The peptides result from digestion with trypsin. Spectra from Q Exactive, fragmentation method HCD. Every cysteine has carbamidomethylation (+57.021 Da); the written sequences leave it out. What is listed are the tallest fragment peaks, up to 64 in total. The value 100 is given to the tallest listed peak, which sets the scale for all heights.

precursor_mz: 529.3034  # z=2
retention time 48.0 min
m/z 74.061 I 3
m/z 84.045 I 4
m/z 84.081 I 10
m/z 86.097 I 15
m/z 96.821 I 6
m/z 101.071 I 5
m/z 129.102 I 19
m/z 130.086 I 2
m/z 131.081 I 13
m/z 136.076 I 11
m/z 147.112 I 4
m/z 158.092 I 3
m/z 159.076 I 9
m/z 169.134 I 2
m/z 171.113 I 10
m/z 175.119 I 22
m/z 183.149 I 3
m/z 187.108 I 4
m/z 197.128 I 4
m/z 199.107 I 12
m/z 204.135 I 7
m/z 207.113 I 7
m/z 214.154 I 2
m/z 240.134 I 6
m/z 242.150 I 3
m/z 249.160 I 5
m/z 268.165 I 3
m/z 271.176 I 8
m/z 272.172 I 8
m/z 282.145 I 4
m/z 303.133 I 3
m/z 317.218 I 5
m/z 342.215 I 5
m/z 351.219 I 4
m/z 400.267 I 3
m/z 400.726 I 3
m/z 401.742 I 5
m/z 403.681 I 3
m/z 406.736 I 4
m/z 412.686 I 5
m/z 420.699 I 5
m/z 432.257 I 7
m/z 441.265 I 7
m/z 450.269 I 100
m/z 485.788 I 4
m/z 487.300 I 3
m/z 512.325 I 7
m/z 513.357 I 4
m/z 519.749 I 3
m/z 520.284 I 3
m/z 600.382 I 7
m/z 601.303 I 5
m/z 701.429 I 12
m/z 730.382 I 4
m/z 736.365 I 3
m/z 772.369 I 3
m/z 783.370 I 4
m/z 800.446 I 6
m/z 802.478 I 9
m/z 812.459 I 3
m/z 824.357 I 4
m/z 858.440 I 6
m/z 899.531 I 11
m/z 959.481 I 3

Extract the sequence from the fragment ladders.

The precursor, m/z 529.3034 with charge state 2+, has neutral mass 1056.592 Da.

y series from the C-terminal end, starting value H2O + H+ (19.018):
y1 175.119: +156.101 = R
y2 272.172: +97.053 = P
y3 400.267: +128.095 = K
y5 600.382: +200.115 = a gap, perhaps L/I + S, or T + V
y6 701.429: +101.047 = T
y7 802.478: +101.049 = T
y8 899.531: +97.053 = P
End of the y ladder to MH+: 158.07 = a gap, perhaps A + S, or G + T

Sequence with mass gaps: (158.07 Da)PTT(200.115 Da)KPR.

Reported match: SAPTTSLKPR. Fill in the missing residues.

158.07 Da is SA, whose residues add up to 158.069.
200.115 Da is SL, whose residues add up to 200.116.
Total: 1056.593 Da calculated, 1056.592 Da from the precursor.

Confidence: 0.99
Fragment ions: 450.269 is y8^2 | 175.119 is y1 | 86.097 is imm(L/I) | 131.081 is a2 | 701.429 is y6 | 199.107 is internal-PT | 899.531 is y8 | 171.113 is internal-PT-28 | 84.081 is imm(K-17) | 802.478 is y7 | 159.076 is b2 | 272.172 is y2 | 600.382 is y5 | 441.265 is y8-18^2 | 401.742 is y7^2 | 342.215 is y6-18^2 | 351.219 is y6^2 | 485.788 is y9^2 | 74.061 is imm(T) | 400.267 is y3 | 158.092 is y1-17